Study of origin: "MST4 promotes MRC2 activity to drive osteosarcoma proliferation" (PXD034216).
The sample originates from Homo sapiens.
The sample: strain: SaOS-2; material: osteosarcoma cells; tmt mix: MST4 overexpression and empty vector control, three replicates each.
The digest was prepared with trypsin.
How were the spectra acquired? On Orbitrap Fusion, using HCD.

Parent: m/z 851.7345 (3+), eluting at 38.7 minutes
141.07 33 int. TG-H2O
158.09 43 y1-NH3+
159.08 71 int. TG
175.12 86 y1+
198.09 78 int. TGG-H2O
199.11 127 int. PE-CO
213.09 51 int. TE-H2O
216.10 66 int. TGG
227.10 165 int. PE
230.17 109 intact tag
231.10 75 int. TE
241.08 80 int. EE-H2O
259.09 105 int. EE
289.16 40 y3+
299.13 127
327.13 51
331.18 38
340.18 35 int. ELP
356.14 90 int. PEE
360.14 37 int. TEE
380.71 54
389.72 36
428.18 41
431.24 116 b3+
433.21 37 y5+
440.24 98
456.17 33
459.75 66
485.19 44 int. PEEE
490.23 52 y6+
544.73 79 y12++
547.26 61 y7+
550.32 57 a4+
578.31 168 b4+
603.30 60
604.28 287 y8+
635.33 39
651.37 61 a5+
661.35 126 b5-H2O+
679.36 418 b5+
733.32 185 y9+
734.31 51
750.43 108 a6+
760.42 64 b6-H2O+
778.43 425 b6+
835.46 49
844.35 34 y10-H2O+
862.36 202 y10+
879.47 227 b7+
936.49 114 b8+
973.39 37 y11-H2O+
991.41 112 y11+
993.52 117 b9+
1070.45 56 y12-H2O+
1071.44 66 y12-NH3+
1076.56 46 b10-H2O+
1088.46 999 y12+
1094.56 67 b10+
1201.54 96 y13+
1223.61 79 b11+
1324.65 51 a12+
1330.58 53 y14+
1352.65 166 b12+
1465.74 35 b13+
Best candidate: (tmt)-GSGFTVTGGTEELPEEEGGGGSGGR
Match confidence: 99%
Formula: C102[13C]4H166N29[15N]O43 | Backbone bonds with an ion: 20 of 24 | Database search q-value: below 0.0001 | Taxon: Homo sapiens | Order not shown by the fragments: G1-G3, G21-S22